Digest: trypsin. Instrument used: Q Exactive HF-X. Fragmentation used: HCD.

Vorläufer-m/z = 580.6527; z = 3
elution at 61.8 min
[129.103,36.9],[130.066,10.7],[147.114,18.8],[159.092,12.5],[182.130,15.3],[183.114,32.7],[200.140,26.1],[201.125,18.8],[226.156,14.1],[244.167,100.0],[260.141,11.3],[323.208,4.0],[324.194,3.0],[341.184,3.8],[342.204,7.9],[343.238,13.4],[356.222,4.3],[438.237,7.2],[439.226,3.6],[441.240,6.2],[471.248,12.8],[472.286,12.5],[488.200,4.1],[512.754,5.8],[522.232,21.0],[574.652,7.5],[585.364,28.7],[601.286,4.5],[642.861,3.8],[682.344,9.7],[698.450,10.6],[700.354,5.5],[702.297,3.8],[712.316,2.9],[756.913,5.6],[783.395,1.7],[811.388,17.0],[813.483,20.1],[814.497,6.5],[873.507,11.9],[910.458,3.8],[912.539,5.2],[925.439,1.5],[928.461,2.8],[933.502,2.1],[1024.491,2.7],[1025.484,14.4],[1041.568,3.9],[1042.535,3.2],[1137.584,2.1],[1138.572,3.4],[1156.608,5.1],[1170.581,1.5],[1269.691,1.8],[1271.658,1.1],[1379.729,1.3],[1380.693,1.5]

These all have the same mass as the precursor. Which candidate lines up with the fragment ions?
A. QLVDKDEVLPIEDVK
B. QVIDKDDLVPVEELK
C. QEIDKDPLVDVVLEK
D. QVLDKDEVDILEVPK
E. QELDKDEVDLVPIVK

Choice D, QVLDKDEVDILEVPK. Matching b and y ions: 7 for A, 6 for B, 1 for C, 11 for D and 1 for E.

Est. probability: 99%
Assigned peaks: y1-H2O = 129.10, y1 = 147.11, a2 = 200.14, y2-H2O = 226.16, y2 = 244.17, b3-H2O = 323.21, b3-NH3 = 324.19, b6-H2O 2+ = 341.18, internal DIL = 342.20, y3 = 343.24, internal ILE = 356.22, b4-H2O = 438.24, b4-NH3 = 439.23, internal DILE = 471.25, y4 = 472.29, internal DKDE = 488.20, b9-H2O 2+ = 512.75, precursor-H2O 3+ = 574.65, y5 = 585.36, y11 2+ = 642.86, b6-NH3 = 682.34, y6 = 698.45, y13 2+ = 756.91, b7-NH3 = 811.39, y7 = 813.48, b8-NH3 = 910.46, y8 = 912.54, b9-H2O = 1024.49, b9-NH3 = 1025.48, y9 = 1041.57, b10-H2O = 1137.58, b10-NH3 = 1138.57, y10 = 1156.61, b12-H2O = 1379.73, b12-NH3 = 1380.69